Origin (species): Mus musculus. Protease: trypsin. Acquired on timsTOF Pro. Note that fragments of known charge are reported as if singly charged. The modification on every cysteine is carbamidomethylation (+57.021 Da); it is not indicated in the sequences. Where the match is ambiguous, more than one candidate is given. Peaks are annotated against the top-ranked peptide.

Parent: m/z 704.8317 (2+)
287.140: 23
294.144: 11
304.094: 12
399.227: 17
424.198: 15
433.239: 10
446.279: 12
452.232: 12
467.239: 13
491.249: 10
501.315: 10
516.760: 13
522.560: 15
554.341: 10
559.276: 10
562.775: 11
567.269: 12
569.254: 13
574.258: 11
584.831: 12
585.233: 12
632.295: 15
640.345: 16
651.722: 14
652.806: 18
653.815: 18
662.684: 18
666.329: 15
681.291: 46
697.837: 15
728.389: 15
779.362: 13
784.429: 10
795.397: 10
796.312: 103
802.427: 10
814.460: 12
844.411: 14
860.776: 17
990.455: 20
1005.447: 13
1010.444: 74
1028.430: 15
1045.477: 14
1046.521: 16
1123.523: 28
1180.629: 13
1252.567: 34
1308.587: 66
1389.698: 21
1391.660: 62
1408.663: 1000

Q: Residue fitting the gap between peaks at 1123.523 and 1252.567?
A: The separation is 129.044, consistent with glutamate (E) at residue mass 129.043.

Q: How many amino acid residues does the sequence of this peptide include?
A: Peptide length = 11 residues.

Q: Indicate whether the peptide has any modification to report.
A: Yes, the peptide carries hydroxyisobutyrylation on K5.

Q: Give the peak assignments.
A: 681.291 y5, 796.312 y6, 1010.444 y7, 1123.523 y8, 1252.567 y9, 399.227 b4, 728.389 b6, 287.140 y2-NH3, 1408.663 p

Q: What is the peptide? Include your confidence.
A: VGELK[hydroxyisobutyryl]DDDFER, probability 90%

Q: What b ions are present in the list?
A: b4 and b6.

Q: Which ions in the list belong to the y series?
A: y5, y6, y7, y8 and y9.

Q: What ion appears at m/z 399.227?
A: m/z 399.227 corresponds to b4, i.e. the first 4 residues (VGEL), charge 1+.

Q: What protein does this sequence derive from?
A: Dual specificity mitogen-activated protein kinase kinase 2 (Map2k2, Q63932), residues 64 to 74.